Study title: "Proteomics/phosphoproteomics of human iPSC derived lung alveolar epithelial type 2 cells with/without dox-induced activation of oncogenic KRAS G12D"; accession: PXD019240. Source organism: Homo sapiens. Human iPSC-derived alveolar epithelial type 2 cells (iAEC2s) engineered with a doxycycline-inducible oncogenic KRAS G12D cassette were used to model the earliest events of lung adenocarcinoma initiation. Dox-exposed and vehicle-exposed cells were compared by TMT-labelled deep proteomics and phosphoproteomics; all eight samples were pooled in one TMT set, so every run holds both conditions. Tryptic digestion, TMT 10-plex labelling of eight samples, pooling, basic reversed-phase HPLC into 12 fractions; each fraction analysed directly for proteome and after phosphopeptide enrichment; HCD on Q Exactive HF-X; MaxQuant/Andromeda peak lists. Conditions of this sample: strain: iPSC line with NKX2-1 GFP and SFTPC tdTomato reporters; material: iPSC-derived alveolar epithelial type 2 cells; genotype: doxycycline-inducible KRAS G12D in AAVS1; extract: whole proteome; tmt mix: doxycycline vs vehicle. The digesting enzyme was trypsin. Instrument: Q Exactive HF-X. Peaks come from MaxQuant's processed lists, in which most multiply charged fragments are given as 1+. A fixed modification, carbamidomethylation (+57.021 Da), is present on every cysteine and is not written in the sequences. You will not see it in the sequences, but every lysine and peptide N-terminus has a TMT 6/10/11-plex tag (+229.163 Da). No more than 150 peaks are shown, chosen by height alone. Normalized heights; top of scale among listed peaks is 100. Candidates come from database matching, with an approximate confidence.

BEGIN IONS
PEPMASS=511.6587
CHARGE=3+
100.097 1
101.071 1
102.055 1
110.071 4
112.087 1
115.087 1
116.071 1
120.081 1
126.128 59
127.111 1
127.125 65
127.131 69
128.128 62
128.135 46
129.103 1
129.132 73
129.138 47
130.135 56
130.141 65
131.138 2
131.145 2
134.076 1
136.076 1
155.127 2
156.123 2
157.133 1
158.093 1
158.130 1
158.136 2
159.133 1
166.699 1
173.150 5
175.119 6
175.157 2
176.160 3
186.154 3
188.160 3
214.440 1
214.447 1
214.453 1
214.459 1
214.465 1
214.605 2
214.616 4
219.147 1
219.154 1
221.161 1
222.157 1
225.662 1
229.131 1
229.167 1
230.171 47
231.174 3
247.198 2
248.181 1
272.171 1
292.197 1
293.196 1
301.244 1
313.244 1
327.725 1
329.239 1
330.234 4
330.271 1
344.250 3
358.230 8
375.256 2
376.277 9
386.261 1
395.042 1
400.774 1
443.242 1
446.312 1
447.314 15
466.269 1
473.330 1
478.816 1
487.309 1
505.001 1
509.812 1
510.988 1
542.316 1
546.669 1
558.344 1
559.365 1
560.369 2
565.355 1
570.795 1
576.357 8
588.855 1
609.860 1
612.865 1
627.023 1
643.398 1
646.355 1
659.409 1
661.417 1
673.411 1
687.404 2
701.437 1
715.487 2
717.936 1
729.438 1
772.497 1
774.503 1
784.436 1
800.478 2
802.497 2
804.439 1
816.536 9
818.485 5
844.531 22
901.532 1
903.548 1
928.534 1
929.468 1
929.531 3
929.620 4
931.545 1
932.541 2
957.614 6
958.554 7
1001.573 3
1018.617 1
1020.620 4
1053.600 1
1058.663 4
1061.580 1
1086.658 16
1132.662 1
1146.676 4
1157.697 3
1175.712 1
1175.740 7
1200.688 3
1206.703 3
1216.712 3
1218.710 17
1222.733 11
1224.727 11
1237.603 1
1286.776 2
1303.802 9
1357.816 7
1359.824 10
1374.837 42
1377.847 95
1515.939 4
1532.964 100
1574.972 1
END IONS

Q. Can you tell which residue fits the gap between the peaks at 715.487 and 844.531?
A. The gap equals 129.044 and corresponds to glutamate (E), which has a residue mass of 129.043.

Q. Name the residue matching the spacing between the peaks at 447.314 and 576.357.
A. A gap of 129.043 fits glutamate (E), residue mass 129.043.

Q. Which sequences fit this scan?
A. QKELEAK
Estimated probability: 0.90
Other contenders: KQELEAK (0.05)

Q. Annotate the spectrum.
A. imm(Q) = 101.071, imm(E) = 102.055, tag reporter = 126.128, tag reporter = 127.125, tag reporter = 127.131, tag reporter = 128.128, tag reporter = 128.135, tag reporter = 129.132, tag reporter = 129.138, tag reporter = 130.135, tag reporter = 130.141, tag reporter = 131.138, tag reporter = 131.145, tag ion = 230.171, tag ion isotope = 231.174, a1 = 330.234, b1 = 358.230, y1 = 376.277, y2 = 447.314, y3-H2O = 558.344, y3 = 576.357, b2 = 715.487, y5-H2O = 800.478, a3 = 816.536, y5 = 818.485, b3 = 844.531, a4 = 929.620, b4 = 957.614, a5 = 1058.663, b5 = 1086.658, b6 = 1157.697, y6 = 1175.740, p = 1532.964